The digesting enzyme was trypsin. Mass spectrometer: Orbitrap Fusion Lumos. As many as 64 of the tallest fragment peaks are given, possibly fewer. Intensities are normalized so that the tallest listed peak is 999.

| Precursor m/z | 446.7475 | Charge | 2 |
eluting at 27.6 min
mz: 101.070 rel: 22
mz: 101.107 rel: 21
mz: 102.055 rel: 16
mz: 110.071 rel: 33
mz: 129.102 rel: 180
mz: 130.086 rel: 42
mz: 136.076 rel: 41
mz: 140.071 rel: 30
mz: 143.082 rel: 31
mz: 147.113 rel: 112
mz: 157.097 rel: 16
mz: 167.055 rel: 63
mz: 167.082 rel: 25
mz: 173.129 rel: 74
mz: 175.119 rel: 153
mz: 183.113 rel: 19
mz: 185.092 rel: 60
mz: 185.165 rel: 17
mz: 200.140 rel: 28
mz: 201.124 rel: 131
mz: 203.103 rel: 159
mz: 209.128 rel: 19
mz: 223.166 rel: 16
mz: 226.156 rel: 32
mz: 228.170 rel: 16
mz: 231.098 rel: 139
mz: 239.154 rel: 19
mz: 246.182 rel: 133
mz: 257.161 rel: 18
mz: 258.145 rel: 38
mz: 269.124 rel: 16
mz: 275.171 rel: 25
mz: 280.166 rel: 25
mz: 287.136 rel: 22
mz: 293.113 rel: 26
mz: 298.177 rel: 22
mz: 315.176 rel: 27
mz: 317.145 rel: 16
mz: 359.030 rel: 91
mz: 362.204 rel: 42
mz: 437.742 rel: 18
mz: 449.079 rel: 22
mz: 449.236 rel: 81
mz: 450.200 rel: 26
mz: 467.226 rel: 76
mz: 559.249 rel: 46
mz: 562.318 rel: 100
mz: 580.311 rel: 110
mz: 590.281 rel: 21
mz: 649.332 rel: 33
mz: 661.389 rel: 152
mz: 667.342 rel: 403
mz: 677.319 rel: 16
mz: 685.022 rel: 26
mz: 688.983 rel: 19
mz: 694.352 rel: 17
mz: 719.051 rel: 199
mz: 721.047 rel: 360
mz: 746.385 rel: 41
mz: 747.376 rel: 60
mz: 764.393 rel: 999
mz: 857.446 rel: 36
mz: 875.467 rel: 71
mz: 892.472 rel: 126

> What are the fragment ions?
y1 +R at 175.119; y3 +YE at 467.226; y4 +I at 580.311; y5 +S at 667.342; y6 +P at 764.393; b2 +KP at 226.156; y2-NH3 at 287.136; y3-NH3 at 450.200; y5-H2O at 649.332; y6-H2O at 746.385; b2-NH3 at 209.128; a1 at 101.107; prec-H2O++ at 437.742; PS-CO internal at 157.097; PS-H2O internal at 167.082; SI-CO internal at 173.129; SI-H2O internal at 183.113; PS internal at 185.092; SI internal at 201.124; PSI-H2O internal at 280.166; YE internal at 293.113; PSI internal at 298.177; PSIYE internal at 590.281; imm. E at 102.055; imm. Y at 136.076

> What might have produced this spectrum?
- KPSIYER (99%)

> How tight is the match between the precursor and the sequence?
We calculate m/z 446.7480, so the error is -1.1 ppm.

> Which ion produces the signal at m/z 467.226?
m/z 467.226 is labelled y3, which refers to the last 3 residues (YER), charge 1+.

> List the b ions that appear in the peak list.
b2.

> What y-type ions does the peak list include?
y1, y3, y4, y5 and y6.